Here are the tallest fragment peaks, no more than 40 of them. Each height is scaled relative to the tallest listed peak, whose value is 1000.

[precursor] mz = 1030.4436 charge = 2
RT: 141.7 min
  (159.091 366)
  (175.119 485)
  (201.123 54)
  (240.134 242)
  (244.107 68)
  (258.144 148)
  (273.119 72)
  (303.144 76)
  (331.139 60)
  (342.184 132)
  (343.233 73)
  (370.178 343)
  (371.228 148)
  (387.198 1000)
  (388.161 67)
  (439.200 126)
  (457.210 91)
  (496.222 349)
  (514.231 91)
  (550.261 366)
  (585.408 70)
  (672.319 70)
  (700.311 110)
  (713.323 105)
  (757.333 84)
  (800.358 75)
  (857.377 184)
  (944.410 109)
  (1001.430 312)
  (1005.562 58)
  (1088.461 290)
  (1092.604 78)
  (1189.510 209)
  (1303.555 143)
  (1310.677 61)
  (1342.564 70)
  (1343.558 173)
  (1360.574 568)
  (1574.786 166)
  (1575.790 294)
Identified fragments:
175.12  y1
387.20  y3
550.26  y4
713.32  y5
800.36  y6
857.38  y7
944.41  y8
1001.43  y9
1088.46  y10
1189.51  y11
1303.56  y12
1360.57  y13
370.18  b3
457.21  b4
514.23  b5
700.31  b6
757.33  b7
273.12  y2-NH3
1342.56  y13-H2O
1343.56  y13-NH3
439.20  b4-H2O
496.22  b5-H2O
342.18  a3
672.32  a6
201.12  int IS
240.13  int ISG-H2O
244.11  int GW
258.14  int ISG
331.14  int SGW
371.23  int LISG
388.16  int SGWG
159.09  imm(W)
Peptide candidates:
1. C(pyrocam)LISGWGNTSGSGSYYPDR (70%)
2. other (30%)
Measured neutral mass: 2058.873 Da

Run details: In terms of species, the sample is from Dicentrarchus labrax. Experimental condition: material: liver; time: 85 days of feeding. The enzyme used for digestion was trypsin. The spectra were recorded on Q Exactive.